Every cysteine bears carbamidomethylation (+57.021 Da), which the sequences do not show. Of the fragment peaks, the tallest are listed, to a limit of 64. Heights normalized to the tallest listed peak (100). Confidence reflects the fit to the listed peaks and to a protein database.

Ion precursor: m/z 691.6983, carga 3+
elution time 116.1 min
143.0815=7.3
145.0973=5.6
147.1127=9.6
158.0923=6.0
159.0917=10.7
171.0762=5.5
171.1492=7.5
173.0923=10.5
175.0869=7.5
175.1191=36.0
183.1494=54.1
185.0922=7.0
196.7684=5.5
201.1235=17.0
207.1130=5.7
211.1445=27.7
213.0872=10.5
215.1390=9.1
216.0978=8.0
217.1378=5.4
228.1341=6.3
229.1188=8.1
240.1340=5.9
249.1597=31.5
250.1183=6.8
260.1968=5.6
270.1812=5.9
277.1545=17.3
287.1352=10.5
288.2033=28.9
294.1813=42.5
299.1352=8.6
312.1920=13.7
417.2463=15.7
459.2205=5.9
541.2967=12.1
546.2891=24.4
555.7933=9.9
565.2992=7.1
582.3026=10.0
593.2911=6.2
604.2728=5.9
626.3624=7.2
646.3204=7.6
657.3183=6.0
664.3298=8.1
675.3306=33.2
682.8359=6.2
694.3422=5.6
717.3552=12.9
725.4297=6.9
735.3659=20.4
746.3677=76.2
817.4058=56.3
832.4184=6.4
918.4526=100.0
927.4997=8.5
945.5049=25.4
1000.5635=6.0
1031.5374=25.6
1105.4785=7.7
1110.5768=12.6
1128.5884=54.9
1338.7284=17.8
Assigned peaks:
175.1191 y1+ +R
288.2033 y2+ +L
417.2463 y3+ +E
546.2891 y4+ +E
675.3306 y5+ +E
746.3677 y6+ +A
817.4058 y7+ +A
918.4526 y8+ +T
1031.5374 y9+ +L
1128.5884 y10+ +P
1338.7284 y12+ +PL
277.1545 b2+ +YL
593.2911 b5+ +TSQ
664.3298 b6+ +A
735.3659 b7+ +A
832.4184 b8+ +P
945.5049 b9+ +L
158.0923 y1-NH3+
657.3183 y5-H2O+
1110.5768 y10-H2O+
555.7933 y10-H2O++
646.3204 b6-H2O+
717.3552 b7-H2O+
927.4997 b9-H2O+
249.1597 a2+
565.2992 a5+
143.0815 internal AA
145.0973 internal TA-CO
173.0923 internal TA
183.1494 internal PL-CO
211.1445 internal PL
215.1390 internal LT
216.0978 internal SQ
240.1340 internal AAP
287.1352 internal SQA
294.1813 internal PLT-H2O
312.1920 internal PLT
Proposed peptides: {"YLTSQAAPLPLTAAEEELR": "almost certain, 99%"}
PTMs: none; Taxon: Dicentrarchus labrax; Order taken from the database: Y1-L2, T3-Q5

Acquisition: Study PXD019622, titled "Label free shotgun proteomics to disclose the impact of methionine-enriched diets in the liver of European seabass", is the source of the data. Sample species: Dicentrarchus labrax. Sample details: material: liver; time: 85 days of feeding. enzyme=trypsin. The instrument used was Q Exactive.